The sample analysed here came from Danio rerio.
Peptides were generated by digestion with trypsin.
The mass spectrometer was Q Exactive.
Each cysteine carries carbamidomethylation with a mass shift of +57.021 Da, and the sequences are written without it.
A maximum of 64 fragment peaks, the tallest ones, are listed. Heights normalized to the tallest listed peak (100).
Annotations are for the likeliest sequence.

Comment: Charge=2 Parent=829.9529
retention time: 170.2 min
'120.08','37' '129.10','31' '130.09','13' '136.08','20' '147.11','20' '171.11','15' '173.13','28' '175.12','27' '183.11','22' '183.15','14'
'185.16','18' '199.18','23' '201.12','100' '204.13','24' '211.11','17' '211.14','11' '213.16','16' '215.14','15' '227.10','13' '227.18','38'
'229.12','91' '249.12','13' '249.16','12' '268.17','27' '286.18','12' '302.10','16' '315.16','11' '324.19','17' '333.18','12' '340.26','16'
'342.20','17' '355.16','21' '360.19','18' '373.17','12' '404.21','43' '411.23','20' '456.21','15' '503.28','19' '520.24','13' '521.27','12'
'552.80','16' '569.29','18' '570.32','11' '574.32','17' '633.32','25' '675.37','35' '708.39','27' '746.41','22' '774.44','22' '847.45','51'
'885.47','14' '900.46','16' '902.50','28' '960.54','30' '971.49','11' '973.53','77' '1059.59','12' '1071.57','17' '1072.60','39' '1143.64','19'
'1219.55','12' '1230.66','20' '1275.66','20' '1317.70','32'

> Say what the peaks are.
147.11 y1+, 204.13 y2+, 333.18 y3+, 404.21 y4+, 503.28 y5+, 574.32 y6+, 675.37 y7+, 774.44 y8+, 902.50 y9+, 973.53 y10+, 1072.60 y11+, 1143.64 y12+, 1230.66 y13+, 1317.70 y14+, 229.12 b2+, 342.20 b3+, 885.47 b9+, 129.10 y1-H2O+, 130.09 y1-NH3+, 315.16 y3-H2O+, 211.11 b2-H2O+, 324.19 b3-H2O+, 411.23 b4-H2O+, 569.29 b6-H2O+, 201.12 a2+, 171.11 int(AV), 185.16 int(VI-CO), 213.16 int(VI)

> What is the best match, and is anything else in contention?
EVISSAVAQVTAVAEGK
ID confidence: firm
Alternatives: none close

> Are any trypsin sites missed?
No site was missed.

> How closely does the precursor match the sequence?
Calc. m/z 829.9516, error +1.6 ppm.